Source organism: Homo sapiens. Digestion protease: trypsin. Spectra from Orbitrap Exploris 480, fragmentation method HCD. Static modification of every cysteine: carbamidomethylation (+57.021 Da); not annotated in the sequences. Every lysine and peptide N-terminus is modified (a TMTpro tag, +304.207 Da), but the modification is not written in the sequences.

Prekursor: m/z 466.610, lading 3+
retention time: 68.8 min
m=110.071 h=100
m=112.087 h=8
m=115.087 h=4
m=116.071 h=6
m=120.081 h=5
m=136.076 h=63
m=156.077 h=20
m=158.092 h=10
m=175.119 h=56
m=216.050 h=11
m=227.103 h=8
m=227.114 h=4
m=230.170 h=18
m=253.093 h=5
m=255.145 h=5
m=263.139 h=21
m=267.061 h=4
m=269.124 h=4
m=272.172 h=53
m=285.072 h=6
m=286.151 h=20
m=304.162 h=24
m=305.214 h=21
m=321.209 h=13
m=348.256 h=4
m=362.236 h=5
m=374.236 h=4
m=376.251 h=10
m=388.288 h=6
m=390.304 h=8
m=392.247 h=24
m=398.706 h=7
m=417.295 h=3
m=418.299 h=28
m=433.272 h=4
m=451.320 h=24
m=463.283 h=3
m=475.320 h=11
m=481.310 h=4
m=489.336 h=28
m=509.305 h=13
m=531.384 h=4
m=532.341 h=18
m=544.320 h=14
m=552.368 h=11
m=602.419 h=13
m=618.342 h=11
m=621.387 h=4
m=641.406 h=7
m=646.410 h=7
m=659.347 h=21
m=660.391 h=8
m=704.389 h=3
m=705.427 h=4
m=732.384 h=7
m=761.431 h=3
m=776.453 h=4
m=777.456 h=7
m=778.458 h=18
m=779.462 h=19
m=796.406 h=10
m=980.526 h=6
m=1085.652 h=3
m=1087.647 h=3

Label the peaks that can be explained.
imm. H at 110.071; imm. R-NH3 at 112.087; y1-NH3 at 158.092; y1 at 175.119; tag ion at 305.214; a1 at 390.304; y6(2+) at 398.706; b1 at 418.299; b2 at 489.336; y4 at 544.320; b3 at 602.419; y5 at 659.347; y6 at 796.406; y8 at 980.526

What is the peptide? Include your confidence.
#1 LALHDQQLR 98%

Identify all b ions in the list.
b1, b2 and b3.